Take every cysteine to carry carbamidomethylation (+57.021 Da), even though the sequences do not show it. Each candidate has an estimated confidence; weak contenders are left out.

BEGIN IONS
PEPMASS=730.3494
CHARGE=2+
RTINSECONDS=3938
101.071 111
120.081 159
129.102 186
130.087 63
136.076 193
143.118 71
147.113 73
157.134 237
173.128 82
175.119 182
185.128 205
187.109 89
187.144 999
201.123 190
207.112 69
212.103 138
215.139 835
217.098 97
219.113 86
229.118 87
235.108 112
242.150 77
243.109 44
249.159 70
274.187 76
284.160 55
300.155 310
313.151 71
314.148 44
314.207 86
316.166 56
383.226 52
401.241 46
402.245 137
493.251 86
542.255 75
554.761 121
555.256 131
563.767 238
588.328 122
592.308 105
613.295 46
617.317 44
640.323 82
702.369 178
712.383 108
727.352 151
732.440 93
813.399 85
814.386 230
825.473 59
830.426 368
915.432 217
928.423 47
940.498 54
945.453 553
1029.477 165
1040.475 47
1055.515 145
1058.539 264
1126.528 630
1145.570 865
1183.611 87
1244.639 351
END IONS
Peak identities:
175.119	y1
493.251	y5
640.323	y6
727.352	y7
814.386	y8
915.432	y9
1029.477	y10
1126.528	y11
563.767	y11^2+
613.295	y12^2+
235.108	b2
554.761	y11-18^2+
555.256	y11-17^2+
217.098	b2-18
316.166	b3-18
207.112	a2
284.160	int SVP
313.151	int PNT
120.081	immonium F
Rank 1: FSVPNTSSFGGGFR (very strong, 99%)
Formula: C66H94N18O20
Theoretical neutral mass: 1458.6892 Da
Mass error: -3.4 ppm
Share of listed intensity explained: 26%
Taxon: Segatella baroniae
Measured neutral mass: 1458.684 Da
Order taken from the database: F1-S2, G10-F13

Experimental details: Sample organism: Segatella baroniae B14. Recorded for this sample: strain: B14; material: cells; medium: M2-B. The peptides result from digestion with trypsin. Fragmentation by HCD; spectra measured on Q Exactive HF.